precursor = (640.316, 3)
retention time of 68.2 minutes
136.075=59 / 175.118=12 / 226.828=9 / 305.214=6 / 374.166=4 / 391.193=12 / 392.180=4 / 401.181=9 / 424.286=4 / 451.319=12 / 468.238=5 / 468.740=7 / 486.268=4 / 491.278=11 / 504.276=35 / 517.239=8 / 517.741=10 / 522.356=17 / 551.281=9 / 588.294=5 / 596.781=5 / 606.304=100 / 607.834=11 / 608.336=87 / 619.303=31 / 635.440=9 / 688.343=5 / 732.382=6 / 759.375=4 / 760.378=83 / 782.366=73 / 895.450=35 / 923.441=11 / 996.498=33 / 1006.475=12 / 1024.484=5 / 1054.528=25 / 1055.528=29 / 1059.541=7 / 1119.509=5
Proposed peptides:
#1 (+304.21)-GEDPGYTLYDLSER: secure
Modified residues: a TMTpro tag on the N-terminus; Chemical formula: C78[13C]7H128N18[15N]2O30; Calculated mass: 1917.9281 Da; Intensity explained: 66%; Bond coverage: 10 of 13; Precursor neutral mass: 1917.926 Da; Peptide ends: one end was not made by the enzyme
Labelled peaks: {"136.075": "imm. Y", "175.118": "y1+", "305.214": "tag ion", "374.166": "y3-NH3+", "391.193": "y3+", "392.180": "internal LYD", "486.268": "y4-H2O+", "491.278": "b2+", "504.276": "y4+", "588.294": "b3-H2O+", "606.304": "b3+", "619.303": "y5+", "732.382": "a5+", "760.378": "b5+", "782.366": "y6+", "895.450": "y7+", "923.441": "b6+", "996.498": "y8+", "1006.475": "b7-H2O+", "1024.484": "b7+"}

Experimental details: For digestion, trypsin was used. MS/MS acquired on Orbitrap Fusion Lumos.